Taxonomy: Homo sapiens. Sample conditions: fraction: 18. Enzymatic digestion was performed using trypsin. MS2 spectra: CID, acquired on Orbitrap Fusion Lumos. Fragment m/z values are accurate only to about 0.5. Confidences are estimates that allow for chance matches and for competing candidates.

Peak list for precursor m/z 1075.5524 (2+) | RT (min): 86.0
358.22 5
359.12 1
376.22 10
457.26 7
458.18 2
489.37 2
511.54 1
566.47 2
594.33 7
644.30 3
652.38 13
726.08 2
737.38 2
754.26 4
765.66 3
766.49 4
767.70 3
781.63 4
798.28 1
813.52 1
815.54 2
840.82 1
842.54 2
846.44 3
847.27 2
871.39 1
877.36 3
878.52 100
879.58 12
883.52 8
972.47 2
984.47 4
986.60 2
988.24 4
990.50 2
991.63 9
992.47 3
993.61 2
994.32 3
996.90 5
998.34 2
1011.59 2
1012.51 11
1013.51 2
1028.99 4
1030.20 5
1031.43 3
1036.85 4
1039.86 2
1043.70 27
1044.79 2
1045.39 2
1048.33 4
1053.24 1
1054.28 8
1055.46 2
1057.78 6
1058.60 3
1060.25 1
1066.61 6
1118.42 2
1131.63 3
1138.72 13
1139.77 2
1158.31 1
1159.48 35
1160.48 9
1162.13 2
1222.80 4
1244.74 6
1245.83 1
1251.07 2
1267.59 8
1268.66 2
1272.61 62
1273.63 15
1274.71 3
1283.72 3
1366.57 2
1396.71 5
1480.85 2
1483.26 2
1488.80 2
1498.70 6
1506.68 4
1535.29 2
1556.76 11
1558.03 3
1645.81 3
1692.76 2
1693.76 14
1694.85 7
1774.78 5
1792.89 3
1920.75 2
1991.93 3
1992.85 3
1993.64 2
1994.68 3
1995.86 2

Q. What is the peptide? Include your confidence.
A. (+229.16)-QVHC(+57.02)EEFIPEFEK(+229.16)
Certainty: 99%

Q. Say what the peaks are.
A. y5 (878.52), b8 (1272.61), b7 (1159.48), b8 13C (1273.63), y11 (1693.76), y3 (652.38), y7 (1138.72), y5 13C (879.58), y10 (1556.76), b6 (1012.51), y1 (376.22), b7 13C (1160.48), y6 (991.63), y8 (1267.59), b5 (883.52), b2 (457.26), y11 13C (1694.85), b3 (594.33), precursor-H2O++ (1066.61), b10 (1498.70), y9 (1396.71), b12 (1774.78), a6 (984.47), b4 (754.26), b11 (1645.81), y12 (1792.89), a7 (1131.63), y6 13C (992.47), a3 (566.47), b10-H2O (1480.85), b4-NH3 (737.38), b6 13C (1013.51), y8 13C (1268.66), b2 13C (458.18), y7 13C (1139.77)

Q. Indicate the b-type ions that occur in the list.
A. b2, b3, b4, b5, b6, b7, b8, b10, b11 and b12.

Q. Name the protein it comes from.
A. Tubulin--tyrosine ligase-like protein 12 (TTLL12, Q14166), residues 525 to 537.

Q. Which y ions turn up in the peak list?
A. y1, y3, y5, y6, y7, y8, y9, y10, y11 and y12.